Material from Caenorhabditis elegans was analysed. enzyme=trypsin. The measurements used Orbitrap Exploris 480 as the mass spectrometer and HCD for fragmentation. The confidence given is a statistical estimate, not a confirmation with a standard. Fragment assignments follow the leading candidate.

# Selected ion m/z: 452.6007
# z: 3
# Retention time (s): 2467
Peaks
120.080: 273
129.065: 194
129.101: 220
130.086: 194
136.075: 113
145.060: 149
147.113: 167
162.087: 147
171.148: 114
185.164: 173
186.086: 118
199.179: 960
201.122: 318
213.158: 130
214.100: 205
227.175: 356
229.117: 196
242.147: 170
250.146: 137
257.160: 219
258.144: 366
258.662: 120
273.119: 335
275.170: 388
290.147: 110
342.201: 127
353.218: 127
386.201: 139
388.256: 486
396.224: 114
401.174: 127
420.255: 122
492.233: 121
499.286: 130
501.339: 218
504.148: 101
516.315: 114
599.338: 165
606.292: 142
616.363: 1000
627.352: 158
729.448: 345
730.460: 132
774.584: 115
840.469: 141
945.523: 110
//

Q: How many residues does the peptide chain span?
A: The peptide is 12 residues long.

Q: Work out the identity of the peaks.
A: 147.11 (y1 +K), 275.17 (y2 +Q), 388.26 (y3 +L), 501.34 (y4 +I), 616.36 (y5 +D), 729.45 (y6 +I), 227.18 (b2 +LI), 499.29 (b5 +SGQ), 627.35 (b6 +Q), 129.10 (y1-H2O), 130.09 (y1-NH3), 257.16 (y2-H2O), 258.14 (y2-NH3), 599.34 (y5-NH3), 840.47 (y7-NH3), 420.26 (y7-H2O^2+), 353.22 (b4-H2O), 199.18 (a2), 145.06 (internal-SG), 186.09 (internal-GQ), 201.12 (internal-IS), 229.12 (internal-ID), 242.15 (internal-QI), 273.12 (internal-SGQ), 342.20 (internal-IDI), 386.20 (internal-ISGQ), 401.17 (internal-SGQQ)

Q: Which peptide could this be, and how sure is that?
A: LISGQQIDILQK [confident, 99%]

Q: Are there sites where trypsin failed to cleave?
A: The peptide contains none.

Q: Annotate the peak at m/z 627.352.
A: Ion: b6. m/z: 627.352. Corresponds to the first 6 residues (LISGQQ), charge 1+.

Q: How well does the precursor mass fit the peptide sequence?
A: Calculation gives m/z 452.6013, hence an error of -1.3 ppm.

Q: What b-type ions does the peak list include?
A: b2, b5 and b6.